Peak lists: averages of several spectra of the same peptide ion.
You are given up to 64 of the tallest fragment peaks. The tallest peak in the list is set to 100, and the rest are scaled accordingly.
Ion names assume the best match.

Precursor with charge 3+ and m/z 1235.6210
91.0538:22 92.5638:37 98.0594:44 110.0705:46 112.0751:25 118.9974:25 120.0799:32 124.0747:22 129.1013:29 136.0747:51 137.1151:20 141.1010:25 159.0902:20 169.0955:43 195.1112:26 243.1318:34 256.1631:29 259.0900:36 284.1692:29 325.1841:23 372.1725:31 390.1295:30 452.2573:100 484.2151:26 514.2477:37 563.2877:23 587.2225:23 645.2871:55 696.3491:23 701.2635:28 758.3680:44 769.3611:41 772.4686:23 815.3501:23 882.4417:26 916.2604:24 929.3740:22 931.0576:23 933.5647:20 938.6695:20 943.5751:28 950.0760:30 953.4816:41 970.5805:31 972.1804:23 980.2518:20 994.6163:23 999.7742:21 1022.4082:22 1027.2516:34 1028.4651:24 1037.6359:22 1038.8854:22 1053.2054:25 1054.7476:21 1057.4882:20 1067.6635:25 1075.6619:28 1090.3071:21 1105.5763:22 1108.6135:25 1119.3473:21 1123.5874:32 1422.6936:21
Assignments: 110.0705 = immonium H, 129.1013 = y1-H2O, 159.0902 = immonium W, 256.1631 = b3, 284.1692 = y2, 372.1725 = internal-IEE, 390.1295 = internal-EEM, 452.2573 = y4, 484.2151 = internal-PAEW, 514.2477 = b5, 563.2877 = y5-H2O, 587.2225 = internal-PAEWC, 645.2871 = b6, 701.2635 = internal-PAEWCN, 758.3680 = b7, 769.3611 = y7, 882.4417 = y8, 953.4816 = y9, 1105.5763 = y11-H2O, 1123.5874 = y11, 1422.6936 = y14
Sequence: AAIEEMLASLPAEWCNIDILVNNAGLALGMEPAHK (very likely)
Modified residues: none; Cleavages seen: 11 of 34; Taxon: Escherichia coli

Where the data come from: Source organism: Escherichia coli. Fragmented using HCD.